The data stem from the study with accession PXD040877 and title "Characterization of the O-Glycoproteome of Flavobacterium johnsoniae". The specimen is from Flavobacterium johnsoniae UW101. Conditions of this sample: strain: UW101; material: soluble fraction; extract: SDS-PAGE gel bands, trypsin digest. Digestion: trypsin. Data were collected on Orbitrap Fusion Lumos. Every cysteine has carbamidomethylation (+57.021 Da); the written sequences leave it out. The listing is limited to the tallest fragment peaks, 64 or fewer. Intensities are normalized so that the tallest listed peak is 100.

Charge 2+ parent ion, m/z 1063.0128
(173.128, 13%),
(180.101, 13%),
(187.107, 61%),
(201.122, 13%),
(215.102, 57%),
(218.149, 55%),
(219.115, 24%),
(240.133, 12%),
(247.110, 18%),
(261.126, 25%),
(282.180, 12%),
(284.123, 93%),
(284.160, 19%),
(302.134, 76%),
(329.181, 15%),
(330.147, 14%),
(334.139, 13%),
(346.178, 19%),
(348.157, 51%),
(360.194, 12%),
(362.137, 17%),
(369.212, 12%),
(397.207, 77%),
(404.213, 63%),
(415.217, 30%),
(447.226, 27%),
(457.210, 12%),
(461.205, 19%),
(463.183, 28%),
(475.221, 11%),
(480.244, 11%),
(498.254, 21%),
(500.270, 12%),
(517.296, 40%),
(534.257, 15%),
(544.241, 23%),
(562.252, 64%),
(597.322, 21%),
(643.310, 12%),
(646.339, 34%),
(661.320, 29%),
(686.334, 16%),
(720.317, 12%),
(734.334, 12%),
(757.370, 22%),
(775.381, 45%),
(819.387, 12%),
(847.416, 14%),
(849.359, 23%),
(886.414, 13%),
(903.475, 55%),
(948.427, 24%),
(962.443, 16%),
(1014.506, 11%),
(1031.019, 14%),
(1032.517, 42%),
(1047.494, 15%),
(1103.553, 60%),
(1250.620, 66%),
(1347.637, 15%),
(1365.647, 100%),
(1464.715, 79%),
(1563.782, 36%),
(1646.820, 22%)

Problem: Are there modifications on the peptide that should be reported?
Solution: Yes, this peptide carries oxidation on M5.

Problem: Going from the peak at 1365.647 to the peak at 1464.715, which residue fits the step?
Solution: The gap comes to 99.068. The residue that fits is valine (V), residue mass 99.068.

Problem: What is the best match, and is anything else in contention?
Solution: DVSLM[Oxidation]VVDFAEKEEIGEAK, high, 99%

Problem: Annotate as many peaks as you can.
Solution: a2 at 187.11, y2-NH3 at 201.12, b2 at 215.10, y2 at 218.15, int(M[Oxidation]V-CO) at 219.12, int(M[Oxidation]V) at 247.11, int(LM[Oxidation]) at 261.13, b3-H2O at 284.12, b3 at 302.13, y3-H2O at 329.18, int(SLM[Oxidation]-H2O) at 330.15, int(DFA) at 334.14, int(M[Oxidation]VV) at 346.18, int(SLM[Oxidation]) at 348.16, int(LM[Oxidation]V) at 360.19, b4-H2O at 397.21, y4 at 404.21, b4 at 415.22, int(VSLM[Oxidation]) at 447.23, int(M[Oxidation]VVD) at 461.21, int(DFAE) at 463.18, b5-CH4SO at 498.25, y5-NH3 at 500.27, y5 at 517.30, a5 at 534.26, b5-H2O at 544.24, b5 at 562.25, b6-CH4SO at 597.32, b6-H2O at 643.31, y6 at 646.34, b6 at 661.32, y7-H2O at 757.37, y7 at 775.38, y8 at 903.48, y9-H2O at 1014.51, parent-CH4SO^2+ at 1031.02, y9 at 1032.52, y10 at 1103.55, y11 at 1250.62, y12-H2O at 1347.64, y12 at 1365.65, y13 at 1464.72, y14 at 1563.78, y15-CH4SO at 1646.82

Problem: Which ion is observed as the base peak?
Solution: Assignment for m/z 1365.647: y12, i.e. the last 12 residues (DFAEKEEIGEAK), charge 1+.